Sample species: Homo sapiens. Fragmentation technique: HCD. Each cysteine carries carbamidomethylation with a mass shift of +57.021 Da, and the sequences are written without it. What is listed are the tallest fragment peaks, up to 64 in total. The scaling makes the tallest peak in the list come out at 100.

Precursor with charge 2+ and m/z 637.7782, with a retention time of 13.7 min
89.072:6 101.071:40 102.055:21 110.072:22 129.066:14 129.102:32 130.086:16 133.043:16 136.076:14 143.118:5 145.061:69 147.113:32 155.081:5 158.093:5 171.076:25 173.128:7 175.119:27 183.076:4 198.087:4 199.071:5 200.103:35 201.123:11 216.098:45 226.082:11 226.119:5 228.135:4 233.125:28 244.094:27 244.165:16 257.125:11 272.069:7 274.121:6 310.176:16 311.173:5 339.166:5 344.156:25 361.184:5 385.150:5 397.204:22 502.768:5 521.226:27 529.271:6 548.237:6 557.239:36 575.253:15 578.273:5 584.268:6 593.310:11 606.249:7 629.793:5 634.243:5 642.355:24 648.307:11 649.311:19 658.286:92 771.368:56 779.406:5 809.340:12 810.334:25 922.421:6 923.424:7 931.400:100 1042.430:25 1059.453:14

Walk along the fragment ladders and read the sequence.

The precursor at m/z 637.7782 with charge 2+ has a neutral mass of 1273.542 Da.

y series | from C-terminus | start H2O + H+ (19.018):
y1 147.113: +128.095 = K
y2 310.176: +163.063 = Y
y3 397.204: +87.028 = S
y4 557.239: +160.035 = C(+57.02)
y5 658.286: +101.047 = T
y6 771.368: +113.082 = L/I
y7 931.400: +160.032 = C(+57.02)
y8 1059.453: +128.053 = Q
From the last y ion to the intact peptide (MH+): 215.10 = a gap that fits N + T, or Q + S (order open)

b series | from N-terminus | start H+ (1.007):
b2 145.061: +144.054 = a gap that fits G + S (order open)
b3 216.098: +71.037 = A
b4 344.156: +128.058 = Q

So far the sequence reads <144.054>AQCLTCSYK, with masses in place of the unread parts. Mass does not tell L from I, so L stands for either.

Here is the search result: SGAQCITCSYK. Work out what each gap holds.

Gap 144.054 -> SG (144.053)
Calculated mass 1273.543 Da; observed 1273.542 Da.

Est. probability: 99%
Fragment assignments:
* 147.113 = y1
* 310.176 = y2
* 397.204 = y3
* 557.239 = y4
* 658.286 = y5
* 771.368 = y6
* 931.400 = y7
* 1059.453 = y8
* 145.061 = b2
* 216.098 = b3
* 344.156 = b4
* 129.102 = y1-H2O
* 130.086 = y1-NH3
* 1042.430 = y8-NH3
* 521.226 = y8-H2O(2+)
* 198.087 = b3-H2O
* 129.066 = int(GA)
* 200.103 = int(AQ)
* 257.125 = int(GAQ)
* 274.121 = int(CI)
* 101.071 = imm(Q)
* 133.043 = imm(C(cam))
* 136.076 = imm(Y)